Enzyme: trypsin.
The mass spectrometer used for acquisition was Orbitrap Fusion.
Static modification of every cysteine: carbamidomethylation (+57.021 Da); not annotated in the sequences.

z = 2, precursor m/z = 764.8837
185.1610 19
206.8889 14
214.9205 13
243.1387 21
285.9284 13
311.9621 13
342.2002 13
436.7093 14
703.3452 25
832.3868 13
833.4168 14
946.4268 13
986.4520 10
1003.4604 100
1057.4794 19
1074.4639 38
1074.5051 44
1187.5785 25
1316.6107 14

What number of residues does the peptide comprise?
Residues: 15.

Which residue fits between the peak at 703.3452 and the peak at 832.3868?
Taking the difference yields 129.0416, in agreement with glutamate (E), residue mass 129.0426.

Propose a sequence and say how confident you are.
* VLELAGNEAQNSGAR, 99%

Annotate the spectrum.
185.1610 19 unassigned
206.8889 14 unassigned
214.9205 13 unassigned
243.1387 21 unassigned
285.9284 13 unassigned
311.9621 13 unassigned
342.2002 13 b(3)
436.7093 14 unassigned
703.3452 25 y(7)
832.3868 13 y(8)
833.4168 14 unassigned
946.4268 13 y(9)
986.4520 10 unassigned
1003.4604 100 y(10)
1057.4794 19 unassigned
1074.4639 38 unassigned
1074.5051 44 unassigned
1187.5785 25 y(12)
1316.6107 14 y(13)

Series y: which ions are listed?
y7, y8, y9, y10, y12 and y13.

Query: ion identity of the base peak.
The peak at m/z 1003.4604 is the ion y(10), which here means the last 10 residues (GNEAQNSGAR), charge 1+.